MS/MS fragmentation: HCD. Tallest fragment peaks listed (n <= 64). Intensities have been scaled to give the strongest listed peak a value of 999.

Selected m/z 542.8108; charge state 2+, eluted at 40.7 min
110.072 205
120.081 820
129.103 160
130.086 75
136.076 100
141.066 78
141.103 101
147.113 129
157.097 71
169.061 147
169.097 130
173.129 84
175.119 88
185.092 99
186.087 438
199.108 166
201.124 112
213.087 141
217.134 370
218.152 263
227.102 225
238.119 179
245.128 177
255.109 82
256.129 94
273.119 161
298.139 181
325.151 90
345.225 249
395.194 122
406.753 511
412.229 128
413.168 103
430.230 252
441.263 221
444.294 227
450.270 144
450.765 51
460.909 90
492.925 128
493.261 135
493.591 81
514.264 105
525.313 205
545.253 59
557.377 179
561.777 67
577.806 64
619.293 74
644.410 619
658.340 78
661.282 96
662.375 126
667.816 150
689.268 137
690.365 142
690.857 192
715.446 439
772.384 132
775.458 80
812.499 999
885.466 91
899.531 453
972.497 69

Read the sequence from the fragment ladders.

The precursor appears at m/z 542.8108 with charge 2+; its neutral mass is 1083.607 Da.

With water plus a proton (19.018) as the starting point, the y ladder from the C-terminus reads:
y1 175.119: +156.101 = R
y3 345.225: +170.106 = a mass that would fit A + V, or G + L/I
y4 444.294: +99.069 = V
y5 557.377: +113.083 = L/I
y6 644.410: +87.033 = S
y7 715.446: +71.036 = A
y8 812.499: +97.053 = P
y9 899.531: +87.032 = S
How far from the last y ion to MH+? 185.08 = a mass that would fit A + N, or G + Q

b-ion series, N-terminus onward, starting at 1.007 (a proton):
b2 186.087: +185.080 = a mass that would fit A + N, or G + Q
b3 273.119: +87.032 = S

Reading, N- to C-terminus: {185.080}SPASLV{170.106}R (unresolved stretches are given as masses). Leu and Ile weigh the same, so both are written L.

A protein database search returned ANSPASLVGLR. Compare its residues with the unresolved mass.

Gap 185.080 -> AN (185.080)
Gap 170.106 -> GL (170.106)
Calculated mass 1083.604 Da; observed 1083.607 Da.

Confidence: confident, 99%
Fragment matches: VG-CO internal 129.103; PA-CO internal 141.103; VG internal 157.097; b2-NH3 169.061; PA internal 169.097; SL-CO internal 173.129; y1 175.119; SP internal 185.092; b2 186.087; SL internal 201.124; SPA-H2O internal 238.119; b3-H2O 255.109; SPA internal 256.129; b3 273.119; y3 345.225; y8^2+ 406.753; y9-H2O^2+ 441.263; y4 444.294; y9^2+ 450.270; y5 557.377; y6 644.410; y7 715.446; y8 812.499; y9 899.531